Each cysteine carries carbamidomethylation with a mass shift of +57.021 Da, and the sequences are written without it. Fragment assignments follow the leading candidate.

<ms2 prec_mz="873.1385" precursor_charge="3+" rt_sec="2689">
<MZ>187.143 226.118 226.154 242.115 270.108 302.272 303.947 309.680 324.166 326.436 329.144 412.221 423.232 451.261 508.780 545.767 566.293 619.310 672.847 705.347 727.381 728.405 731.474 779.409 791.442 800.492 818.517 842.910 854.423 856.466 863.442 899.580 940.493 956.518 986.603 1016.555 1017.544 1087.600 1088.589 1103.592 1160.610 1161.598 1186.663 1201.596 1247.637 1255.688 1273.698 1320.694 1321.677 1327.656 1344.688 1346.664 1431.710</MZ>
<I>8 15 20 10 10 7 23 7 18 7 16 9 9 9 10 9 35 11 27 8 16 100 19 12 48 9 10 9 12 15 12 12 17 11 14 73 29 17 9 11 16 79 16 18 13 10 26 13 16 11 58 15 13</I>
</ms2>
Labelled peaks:
| m/z | ion |
|---|---|
| 412.221 | y4 |
| 566.293 | y6 +PG |
| 791.442 | y8 +PK |
| 1016.555 | y10 +PQ |
| 508.780 | y10++ |
| 1103.592 | y11 +S |
| 1160.610 | y12 +G |
| 1247.637 | y13 +S |
| 1344.688 | y14 +P |
| 672.847 | y14++ |
| 1431.710 | y15 +S |
| 1087.600 | b11 |
| 1186.663 | b12 +V |
| 1273.698 | b13 +S |
| 1327.656 | y14-NH3 |
| 270.108 | b3-H2O |
| 956.518 | b10-H2O |
| 1255.688 | b13-H2O |
| 1017.544 | b21-H2O++ |
| 226.118 | PQ internal |
| 226.154 | PK internal |
| 242.115 | PSG internal |
| 329.144 | SPSG internal |
Possible peptides: {"EASPAPKPPVLVSPSGSPQPKPGPPQA": 0.90}
Mods: none | Precursor error: +1.0 ppm | Matched intensity: 49% | Backbone bonds with an ion: 10 of 26 | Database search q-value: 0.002 | Species: Mus musculus | Residues the ladder does not order: E1-L11, P18-Q19, P20-K21, P22-G23, P24-A27

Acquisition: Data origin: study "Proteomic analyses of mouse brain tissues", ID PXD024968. The sample analysed here came from Mus musculus. Digestion protease: trypsin. Fragmentation was carried out by HCD, with Q Exactive HF as the instrument.